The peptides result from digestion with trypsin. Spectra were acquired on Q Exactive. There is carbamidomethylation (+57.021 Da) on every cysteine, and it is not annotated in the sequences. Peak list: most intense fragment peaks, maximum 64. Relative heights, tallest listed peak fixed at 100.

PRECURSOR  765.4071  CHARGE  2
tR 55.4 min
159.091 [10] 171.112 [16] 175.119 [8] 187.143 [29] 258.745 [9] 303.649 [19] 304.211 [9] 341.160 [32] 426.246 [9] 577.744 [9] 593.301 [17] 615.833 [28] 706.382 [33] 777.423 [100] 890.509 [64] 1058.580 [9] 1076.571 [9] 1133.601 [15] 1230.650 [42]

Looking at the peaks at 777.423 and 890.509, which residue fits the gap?
Measured gap 113.086 versus residue mass 113.084: a match to leucine or isoleucine (L/I).

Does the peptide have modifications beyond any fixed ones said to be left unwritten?
No reportable modification.

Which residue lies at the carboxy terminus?
Arginine (R).

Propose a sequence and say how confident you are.
LGEPGWIALAEFAR
Confidence: 99%

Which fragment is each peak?
immonium W at 159.091 | b2 at 171.112 | y1 at 175.119 | int PGW at 341.160 | y5 at 593.301 | y11²⁺ at 615.833 | y6 at 706.382 | y7 at 777.423 | y8 at 890.509 | y9-H2O at 1058.580 | y9 at 1076.571 | y10 at 1133.601 | y11 at 1230.650

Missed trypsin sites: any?
None present.